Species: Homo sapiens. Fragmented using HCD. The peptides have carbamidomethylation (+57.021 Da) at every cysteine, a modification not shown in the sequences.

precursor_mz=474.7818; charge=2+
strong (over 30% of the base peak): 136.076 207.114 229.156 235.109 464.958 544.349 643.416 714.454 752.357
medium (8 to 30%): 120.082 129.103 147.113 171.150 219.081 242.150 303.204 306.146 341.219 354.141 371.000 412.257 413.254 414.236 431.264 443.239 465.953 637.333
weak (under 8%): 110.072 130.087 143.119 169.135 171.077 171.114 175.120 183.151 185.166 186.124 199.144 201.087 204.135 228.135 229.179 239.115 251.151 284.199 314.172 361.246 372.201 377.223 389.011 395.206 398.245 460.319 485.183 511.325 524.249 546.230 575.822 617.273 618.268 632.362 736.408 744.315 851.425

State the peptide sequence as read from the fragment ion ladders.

Precursor m/z 474.7818 at 2+ works out to 947.549 Da neutral mass.

Stepping through the y ions from the C-terminus, beginning from water plus a proton (19.018):
y1 147.113: +128.095 = K
y2 204.135: +57.022 = G
y3 303.204: +99.069 = V
y4 431.264: +128.060 = Q
y5 544.349: +113.085 = L/I
y6 643.416: +99.067 = V
y7 714.454: +71.038 = A
Whole peptide (MH+) minus the last y ion: 234.10 = a gap that may be A + Y, or F + S, or H + P (this step gives no order)

b ions read from the N-terminal end; the starting point is a proton (1.007):
b2 235.109: +234.102 = a gap that may be A + Y, or F + S, or H + P (this step gives no order)
b3 306.146: +71.037 = A

Combined: <234.102>AVLQVGK. These steps give only the mass of each gap. Read L as L or I.

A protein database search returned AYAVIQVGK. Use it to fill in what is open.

Gap 234.102 -> AY (234.100)
Whole peptide: calculated 947.544 Da, measured 947.549.

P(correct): 99%
Labelled peaks: a2 = 207.114 | Y immonium = 136.076 | y7 = 714.454 | b2 = 235.109 | y5 = 544.349 | y6 = 643.416 | y3 = 303.204 | b3 = 306.146 | y1-H2O = 129.103 | internal IQ = 242.150 | y4 = 431.264 | internal AVIQ = 412.257 | y1 = 147.113 | internal VIQ = 341.219 | y4-NH3 = 414.236 | y4-H2O = 413.254 | internal AV = 171.114 | internal AV-CO = 143.119 | y2 = 204.135 | internal AVI = 284.199 | y2-H2O = 186.124 | y1-NH3 = 130.087 | internal QV = 228.135